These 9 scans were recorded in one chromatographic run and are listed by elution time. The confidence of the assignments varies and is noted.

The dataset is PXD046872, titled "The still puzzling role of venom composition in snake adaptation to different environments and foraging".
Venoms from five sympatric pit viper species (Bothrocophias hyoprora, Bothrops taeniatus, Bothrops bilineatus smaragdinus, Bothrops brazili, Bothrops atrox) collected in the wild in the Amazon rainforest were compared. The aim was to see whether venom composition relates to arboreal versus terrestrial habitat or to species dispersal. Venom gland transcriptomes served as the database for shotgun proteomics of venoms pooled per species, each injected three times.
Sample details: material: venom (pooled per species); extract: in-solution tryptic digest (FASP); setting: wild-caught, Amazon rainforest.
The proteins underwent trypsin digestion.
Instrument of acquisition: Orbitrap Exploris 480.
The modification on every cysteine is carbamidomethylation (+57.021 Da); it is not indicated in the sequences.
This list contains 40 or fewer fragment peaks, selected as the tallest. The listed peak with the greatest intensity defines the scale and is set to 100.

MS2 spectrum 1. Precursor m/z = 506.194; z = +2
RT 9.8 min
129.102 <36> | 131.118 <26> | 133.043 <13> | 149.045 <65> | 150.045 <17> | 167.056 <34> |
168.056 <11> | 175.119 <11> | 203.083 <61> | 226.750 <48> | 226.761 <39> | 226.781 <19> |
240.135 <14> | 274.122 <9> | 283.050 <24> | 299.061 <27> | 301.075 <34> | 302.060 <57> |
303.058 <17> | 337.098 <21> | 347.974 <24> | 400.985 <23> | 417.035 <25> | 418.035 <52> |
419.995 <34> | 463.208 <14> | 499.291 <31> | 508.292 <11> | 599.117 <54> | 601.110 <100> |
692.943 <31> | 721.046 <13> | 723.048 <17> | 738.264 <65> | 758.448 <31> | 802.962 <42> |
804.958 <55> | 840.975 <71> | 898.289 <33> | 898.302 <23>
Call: LCCDQCR
Assignment confidence: 0.70
Fragment assignments: immonium C(cam) = 133.043, y1 = 175.119, b2 = 274.122, y3 = 463.208, y5 = 738.264, y6 = 898.302

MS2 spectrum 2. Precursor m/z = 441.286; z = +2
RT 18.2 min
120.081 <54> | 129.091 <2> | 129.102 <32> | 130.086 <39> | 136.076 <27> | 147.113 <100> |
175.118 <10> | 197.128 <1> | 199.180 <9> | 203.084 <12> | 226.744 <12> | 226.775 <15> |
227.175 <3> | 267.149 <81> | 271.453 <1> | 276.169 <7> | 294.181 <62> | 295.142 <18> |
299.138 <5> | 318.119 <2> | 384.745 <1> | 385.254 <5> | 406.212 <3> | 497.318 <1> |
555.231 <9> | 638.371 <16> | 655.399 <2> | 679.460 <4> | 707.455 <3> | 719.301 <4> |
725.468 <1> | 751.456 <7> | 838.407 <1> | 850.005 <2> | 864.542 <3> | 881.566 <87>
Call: LLNRPLR
Assignment confidence: 0.75
Fragment assignments: y1 = 175.118, a2 = 199.180, b2 = 227.175, y6^2 = 384.745, y3 = 385.254, b4 = 497.318, y5-NH3 = 638.371, y5 = 655.399, a6 = 679.460, b6 = 707.455, y6-NH3 = 751.456, precursor = 881.566

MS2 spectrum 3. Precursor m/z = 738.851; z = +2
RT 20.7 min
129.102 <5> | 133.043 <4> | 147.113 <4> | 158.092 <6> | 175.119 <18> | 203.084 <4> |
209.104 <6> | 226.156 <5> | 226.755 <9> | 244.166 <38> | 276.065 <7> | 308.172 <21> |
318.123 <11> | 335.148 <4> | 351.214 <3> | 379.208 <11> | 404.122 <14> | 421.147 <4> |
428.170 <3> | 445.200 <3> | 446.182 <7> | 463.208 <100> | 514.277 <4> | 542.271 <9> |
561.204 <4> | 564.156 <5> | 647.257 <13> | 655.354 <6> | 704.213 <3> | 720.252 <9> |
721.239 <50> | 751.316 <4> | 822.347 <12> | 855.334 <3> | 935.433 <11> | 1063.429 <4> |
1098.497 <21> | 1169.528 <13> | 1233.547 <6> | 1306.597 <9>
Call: LGHAYIATMCDPK
Assignment confidence: 0.99
Mods: only the fixed ones; Elemental formula: C64H101N17O19S2; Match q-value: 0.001
Fragment assignments: y1-H2O = 129.102, immonium C(cam) = 133.043, y1 = 147.113, y2-H2O = 226.156, y2 = 244.166, b3 = 308.172, a4 = 351.214, b4 = 379.208, a5 = 514.277, b5 = 542.271, b6 = 655.354, y6 = 751.316, y7 = 822.347, y8 = 935.433, y9 = 1098.497, y10 = 1169.528, b11 = 1233.547, y11 = 1306.597

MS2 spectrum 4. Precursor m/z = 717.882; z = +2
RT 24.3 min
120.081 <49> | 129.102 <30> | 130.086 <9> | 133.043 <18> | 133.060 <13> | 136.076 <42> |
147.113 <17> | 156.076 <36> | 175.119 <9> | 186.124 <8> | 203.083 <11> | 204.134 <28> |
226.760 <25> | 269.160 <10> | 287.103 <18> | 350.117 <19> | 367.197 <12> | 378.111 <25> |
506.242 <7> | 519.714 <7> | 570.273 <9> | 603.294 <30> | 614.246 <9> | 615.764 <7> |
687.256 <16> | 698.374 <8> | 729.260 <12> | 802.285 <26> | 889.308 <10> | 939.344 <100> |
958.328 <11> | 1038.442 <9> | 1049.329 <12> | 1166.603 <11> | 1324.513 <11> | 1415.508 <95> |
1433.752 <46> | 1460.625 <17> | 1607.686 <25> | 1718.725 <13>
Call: KPEIQNEIVDLH
Assignment confidence: 0.60
Fragment assignments: y1 = 156.076, y2 = 269.160, b10 = 1166.603

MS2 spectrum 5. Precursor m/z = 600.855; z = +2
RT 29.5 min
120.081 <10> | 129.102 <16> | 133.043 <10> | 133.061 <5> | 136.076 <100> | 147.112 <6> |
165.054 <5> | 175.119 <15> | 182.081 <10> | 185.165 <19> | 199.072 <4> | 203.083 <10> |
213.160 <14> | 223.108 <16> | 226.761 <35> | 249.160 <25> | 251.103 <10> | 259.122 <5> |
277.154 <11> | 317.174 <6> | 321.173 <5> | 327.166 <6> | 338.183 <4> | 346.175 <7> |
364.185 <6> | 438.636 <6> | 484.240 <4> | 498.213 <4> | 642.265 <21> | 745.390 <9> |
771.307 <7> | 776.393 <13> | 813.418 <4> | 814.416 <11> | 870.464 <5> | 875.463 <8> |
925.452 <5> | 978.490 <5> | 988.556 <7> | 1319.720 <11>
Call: LVIVADNVMVK
Assignment confidence: 0.85
Mods: none; Elemental formula: C54H97N13O15S; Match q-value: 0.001
Fragment assignments: y1-H2O = 129.102, y1 = 147.112, a2 = 185.165, b2 = 213.160, y7 = 776.393, y8 = 875.463, y9 = 988.556

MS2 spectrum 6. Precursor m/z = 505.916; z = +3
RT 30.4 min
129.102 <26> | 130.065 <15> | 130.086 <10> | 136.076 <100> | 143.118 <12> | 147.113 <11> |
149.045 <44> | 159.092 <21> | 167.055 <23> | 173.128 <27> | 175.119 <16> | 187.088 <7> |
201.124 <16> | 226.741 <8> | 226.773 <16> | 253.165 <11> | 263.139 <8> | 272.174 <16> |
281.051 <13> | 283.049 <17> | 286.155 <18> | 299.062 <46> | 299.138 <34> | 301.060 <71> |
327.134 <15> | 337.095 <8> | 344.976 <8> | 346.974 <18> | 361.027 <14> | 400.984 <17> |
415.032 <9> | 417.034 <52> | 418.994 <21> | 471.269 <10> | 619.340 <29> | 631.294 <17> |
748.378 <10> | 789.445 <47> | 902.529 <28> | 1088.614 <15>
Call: GIVSWGGDICAQPR
Assignment confidence: 0.75
Fragment assignments: a2 = 143.118, immonium W = 159.092, y1 = 175.119, y2 = 272.174, y4 = 471.269, y5 = 631.294

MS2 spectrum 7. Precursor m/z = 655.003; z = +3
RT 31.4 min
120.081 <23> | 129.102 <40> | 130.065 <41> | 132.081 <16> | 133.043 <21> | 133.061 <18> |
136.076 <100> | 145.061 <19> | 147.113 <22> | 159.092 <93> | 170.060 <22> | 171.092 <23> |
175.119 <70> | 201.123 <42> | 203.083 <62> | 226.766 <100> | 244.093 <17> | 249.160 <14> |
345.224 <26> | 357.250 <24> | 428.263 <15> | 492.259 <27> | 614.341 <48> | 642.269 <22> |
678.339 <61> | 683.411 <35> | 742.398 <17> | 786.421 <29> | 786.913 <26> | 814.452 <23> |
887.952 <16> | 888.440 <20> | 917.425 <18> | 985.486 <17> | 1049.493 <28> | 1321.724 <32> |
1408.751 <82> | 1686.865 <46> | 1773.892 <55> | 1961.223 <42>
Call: IDKVNLMVDQQWM[Oxidation]AVR with an M+1 precursor
Assignment confidence: 0.90
Mods: oxidation on M13; Elemental formula: C85H140N24O25S2; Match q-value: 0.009
Fragment assignments: immonium W = 159.092, y1 = 175.119, a2 = 201.123, y3 = 345.224, y4-CH4SO = 428.263, y4 = 492.259, y5-CH4SO = 614.341, y5 = 678.339, b6 = 683.411, y6-CH4SO = 742.398, b7 = 814.452, y7-NH3 = 917.425, y8-CH4SO = 985.486, y8 = 1049.493

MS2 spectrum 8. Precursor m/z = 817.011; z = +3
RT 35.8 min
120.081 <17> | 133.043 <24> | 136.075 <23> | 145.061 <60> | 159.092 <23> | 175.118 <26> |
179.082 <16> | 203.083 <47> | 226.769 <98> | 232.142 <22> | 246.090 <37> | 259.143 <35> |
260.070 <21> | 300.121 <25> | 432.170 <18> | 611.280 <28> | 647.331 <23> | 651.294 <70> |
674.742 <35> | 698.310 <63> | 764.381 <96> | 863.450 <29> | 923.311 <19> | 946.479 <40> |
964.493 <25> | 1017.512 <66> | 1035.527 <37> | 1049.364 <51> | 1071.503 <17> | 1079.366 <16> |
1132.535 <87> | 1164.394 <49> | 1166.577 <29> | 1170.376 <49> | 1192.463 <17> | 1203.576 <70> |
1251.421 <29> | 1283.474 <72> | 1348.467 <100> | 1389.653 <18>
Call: [Carbamyl]-YCTCHASSCIMATVLSNDTSK
Assignment confidence: 0.35
Fragment assignments: immonium C(cam) = 133.043, immonium Y = 136.075, y3-H2O^2 = 159.092, a1 = 179.082, y6 = 651.294, y7 = 764.381, y8 = 863.450, b7 = 923.311, y9-H2O = 946.479, y9 = 964.493, y10-H2O = 1017.512, y10 = 1035.527, y11 = 1166.577, b9 = 1170.376, b10 = 1283.474

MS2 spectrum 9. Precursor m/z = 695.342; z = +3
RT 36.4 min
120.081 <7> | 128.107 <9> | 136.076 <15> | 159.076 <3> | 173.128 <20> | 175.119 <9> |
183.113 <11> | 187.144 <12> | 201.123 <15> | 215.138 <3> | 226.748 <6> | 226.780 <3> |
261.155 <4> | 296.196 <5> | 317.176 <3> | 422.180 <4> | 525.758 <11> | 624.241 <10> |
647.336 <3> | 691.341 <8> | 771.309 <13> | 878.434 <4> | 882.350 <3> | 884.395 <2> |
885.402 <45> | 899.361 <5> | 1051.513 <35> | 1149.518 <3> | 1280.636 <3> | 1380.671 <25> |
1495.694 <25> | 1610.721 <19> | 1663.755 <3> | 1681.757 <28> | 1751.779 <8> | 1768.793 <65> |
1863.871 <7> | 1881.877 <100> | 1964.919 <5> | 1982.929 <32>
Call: VTLSADDTLDAFGEWRER with an M+3 precursor
Assignment confidence: 0.60
Fragment assignments: immonium F = 120.081, a2 = 173.128, y1 = 175.119, b2-H2O = 183.113, b2 = 201.123, b3-H2O = 296.196, y8^2 = 525.758, y15^2 = 884.395, y14-NH3 = 1663.755, y16-NH3 = 1863.871, y17-NH3 = 1964.919